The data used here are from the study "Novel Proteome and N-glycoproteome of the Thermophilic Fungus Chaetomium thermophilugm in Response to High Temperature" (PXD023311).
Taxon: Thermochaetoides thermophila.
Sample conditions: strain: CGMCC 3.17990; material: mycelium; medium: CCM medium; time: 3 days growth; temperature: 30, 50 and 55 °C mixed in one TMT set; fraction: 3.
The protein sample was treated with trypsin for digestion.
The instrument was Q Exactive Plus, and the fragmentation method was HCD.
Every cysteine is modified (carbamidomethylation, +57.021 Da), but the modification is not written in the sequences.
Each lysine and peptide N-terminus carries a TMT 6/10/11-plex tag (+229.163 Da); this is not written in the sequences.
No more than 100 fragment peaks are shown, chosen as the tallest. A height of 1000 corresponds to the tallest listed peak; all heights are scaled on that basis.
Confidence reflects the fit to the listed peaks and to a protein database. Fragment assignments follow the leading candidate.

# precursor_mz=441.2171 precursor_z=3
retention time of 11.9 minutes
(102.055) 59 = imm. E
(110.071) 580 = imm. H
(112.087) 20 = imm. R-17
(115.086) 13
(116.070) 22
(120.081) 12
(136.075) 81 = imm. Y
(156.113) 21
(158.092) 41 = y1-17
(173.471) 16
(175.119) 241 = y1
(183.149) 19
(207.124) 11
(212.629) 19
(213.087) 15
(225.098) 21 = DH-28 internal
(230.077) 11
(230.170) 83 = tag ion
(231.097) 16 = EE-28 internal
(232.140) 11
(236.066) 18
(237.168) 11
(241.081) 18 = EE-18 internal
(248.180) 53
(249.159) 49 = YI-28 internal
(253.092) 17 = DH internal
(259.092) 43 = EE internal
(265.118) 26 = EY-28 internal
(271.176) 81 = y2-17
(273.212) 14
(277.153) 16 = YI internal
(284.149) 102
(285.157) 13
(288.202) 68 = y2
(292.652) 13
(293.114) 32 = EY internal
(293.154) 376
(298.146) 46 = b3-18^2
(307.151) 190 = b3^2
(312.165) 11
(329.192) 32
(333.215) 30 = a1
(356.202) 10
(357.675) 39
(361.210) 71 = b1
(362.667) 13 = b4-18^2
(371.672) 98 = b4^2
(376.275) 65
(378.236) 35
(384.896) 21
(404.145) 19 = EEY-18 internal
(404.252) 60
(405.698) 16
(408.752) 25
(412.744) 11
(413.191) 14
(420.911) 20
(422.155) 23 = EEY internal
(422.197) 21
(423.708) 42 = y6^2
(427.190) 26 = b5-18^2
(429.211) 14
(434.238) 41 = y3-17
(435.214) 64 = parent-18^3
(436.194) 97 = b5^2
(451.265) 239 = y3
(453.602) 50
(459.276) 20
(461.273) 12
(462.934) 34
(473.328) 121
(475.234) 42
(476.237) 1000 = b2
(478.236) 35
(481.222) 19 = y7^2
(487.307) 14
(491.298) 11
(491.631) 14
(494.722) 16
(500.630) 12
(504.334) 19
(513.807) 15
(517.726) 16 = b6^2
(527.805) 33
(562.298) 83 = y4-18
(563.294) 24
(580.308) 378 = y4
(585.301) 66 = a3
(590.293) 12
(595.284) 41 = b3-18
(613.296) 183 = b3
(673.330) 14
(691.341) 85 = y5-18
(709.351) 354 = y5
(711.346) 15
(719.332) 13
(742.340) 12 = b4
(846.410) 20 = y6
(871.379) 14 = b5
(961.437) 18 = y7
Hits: {"MDHEEYIR": "99%"}
PTMs: only the fixed ones | Chemical formula: C54[13C]4H89N14[15N]O18S | Mass error: -3.1 ppm | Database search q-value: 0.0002 | Stretches of unproven order: none